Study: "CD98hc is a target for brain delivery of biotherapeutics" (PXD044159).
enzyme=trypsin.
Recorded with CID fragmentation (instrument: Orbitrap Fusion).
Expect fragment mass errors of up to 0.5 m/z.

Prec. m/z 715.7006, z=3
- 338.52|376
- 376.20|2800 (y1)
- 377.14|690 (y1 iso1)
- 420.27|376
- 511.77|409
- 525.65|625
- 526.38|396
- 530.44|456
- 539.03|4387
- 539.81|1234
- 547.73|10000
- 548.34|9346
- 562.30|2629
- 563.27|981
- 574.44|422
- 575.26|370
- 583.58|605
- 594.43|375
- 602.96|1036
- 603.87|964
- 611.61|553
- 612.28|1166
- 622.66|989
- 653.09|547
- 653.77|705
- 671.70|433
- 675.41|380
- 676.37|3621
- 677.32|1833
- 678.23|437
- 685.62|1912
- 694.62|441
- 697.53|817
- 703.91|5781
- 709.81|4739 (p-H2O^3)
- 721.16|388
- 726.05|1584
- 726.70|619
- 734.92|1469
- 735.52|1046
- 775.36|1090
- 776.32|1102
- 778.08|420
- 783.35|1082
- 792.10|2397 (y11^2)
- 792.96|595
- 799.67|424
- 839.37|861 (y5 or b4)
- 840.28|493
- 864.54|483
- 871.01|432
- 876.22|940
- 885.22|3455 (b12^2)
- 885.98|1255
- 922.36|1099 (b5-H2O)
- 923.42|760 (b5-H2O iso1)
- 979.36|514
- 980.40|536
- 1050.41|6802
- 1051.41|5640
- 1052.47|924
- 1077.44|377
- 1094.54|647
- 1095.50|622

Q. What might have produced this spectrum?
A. (+229.16)-WM(+15.99)FETRPLDSM(+15.99)NK(+229.16) (probable)

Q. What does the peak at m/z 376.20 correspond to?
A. m/z 376.20 represents y1, namely the last residue (K), charge 1+.

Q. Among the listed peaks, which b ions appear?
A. b12.

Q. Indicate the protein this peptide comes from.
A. Xin actin-binding repeat-containing protein 2 (XIRP2, A4UGR9), residues 481 to 493.

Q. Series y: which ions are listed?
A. y1 and y11.